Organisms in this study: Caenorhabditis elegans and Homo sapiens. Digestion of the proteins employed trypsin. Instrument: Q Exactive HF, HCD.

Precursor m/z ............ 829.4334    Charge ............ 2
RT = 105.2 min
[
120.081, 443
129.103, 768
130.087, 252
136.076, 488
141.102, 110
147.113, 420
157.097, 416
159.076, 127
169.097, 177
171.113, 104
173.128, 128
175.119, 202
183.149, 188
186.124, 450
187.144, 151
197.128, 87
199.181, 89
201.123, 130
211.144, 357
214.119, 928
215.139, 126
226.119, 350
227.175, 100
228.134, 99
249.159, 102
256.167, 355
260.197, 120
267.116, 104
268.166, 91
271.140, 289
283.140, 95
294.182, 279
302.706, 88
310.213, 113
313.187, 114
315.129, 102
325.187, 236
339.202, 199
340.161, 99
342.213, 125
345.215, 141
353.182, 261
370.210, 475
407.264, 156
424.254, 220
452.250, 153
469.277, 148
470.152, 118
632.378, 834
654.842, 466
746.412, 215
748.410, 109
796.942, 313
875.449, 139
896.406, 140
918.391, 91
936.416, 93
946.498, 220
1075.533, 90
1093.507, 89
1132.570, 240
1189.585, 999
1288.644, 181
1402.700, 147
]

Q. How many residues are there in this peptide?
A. 16 residues in total.

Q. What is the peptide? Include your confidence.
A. GVVNVGGEAENPQIFK (almost certain)

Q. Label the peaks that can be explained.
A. 120.081 = immonium F | 129.103 = a2 | 130.087 = y1-NH3 | 147.113 = y1 | 157.097 = b2 | 186.124 = int VN-CO | 214.119 = int VN | 226.119 = int PQ | 256.167 = b3 | 271.140 = int NVG | 294.182 = y2 | 313.187 = int VVN | 315.129 = int AEN | 339.202 = int PQI | 340.161 = int NPQ | 342.213 = a4 | 353.182 = b4-NH3 | 370.210 = b4 | 407.264 = y3 | 452.250 = b5-NH3 | 469.277 = b5 | 632.378 = y5 | 746.412 = y6 | 875.449 = y7 | 946.498 = y8 | 1075.533 = y9 | 1132.570 = y10 | 1189.585 = y11 | 1288.644 = y12 | 1402.700 = y13

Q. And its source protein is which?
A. DOMON domain-containing protein (C13B4.1, A0A486WXC8, Caenorhabditis elegans), residues 319 to 334.

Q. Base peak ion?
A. mz=1189.585; ion=y11; description=the last 11 residues (GGEAENPQIFK), charge 1+